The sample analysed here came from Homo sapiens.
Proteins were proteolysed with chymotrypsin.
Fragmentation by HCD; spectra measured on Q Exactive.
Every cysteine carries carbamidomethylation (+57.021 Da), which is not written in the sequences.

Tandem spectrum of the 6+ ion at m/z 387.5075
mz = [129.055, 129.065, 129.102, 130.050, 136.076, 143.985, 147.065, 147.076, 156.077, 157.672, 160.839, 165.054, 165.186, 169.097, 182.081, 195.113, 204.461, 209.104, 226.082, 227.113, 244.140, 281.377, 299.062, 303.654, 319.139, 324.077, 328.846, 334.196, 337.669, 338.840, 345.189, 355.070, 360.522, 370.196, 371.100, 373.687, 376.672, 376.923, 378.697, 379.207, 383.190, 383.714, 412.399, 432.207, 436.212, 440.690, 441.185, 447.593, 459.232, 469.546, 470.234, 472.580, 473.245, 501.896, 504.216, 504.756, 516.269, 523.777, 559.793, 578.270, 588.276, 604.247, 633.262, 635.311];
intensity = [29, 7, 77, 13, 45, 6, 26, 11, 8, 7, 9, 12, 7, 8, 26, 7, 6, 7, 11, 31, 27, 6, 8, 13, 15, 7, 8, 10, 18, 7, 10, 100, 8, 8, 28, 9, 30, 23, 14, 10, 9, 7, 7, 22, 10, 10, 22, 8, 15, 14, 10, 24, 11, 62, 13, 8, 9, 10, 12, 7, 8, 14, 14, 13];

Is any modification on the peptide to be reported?
No modification to report.

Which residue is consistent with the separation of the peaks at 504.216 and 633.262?
Between the peaks lies a gap of 129.046, matching glutamate (E), for which the residue mass is 129.043.

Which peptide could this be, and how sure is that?
SRTNENDPAKHGDQHEGQHY
Confidence in the match: 0.99

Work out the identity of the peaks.
136.08 is Y immonium, 182.08 is y1, 227.11 is b2-NH3, 244.14 is b2, 319.14 is y2, 345.19 is b3, 440.69 is y7-H2O^2, 441.19 is y7-NH3^2, 459.23 is b4, 469.55 is y12^3, 501.90 is y13^3, 504.22 is y4, 588.28 is b5, 604.25 is y10^2, 633.26 is y5

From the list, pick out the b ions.
b2, b3, b4 and b5.

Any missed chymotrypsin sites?
The peptide contains none.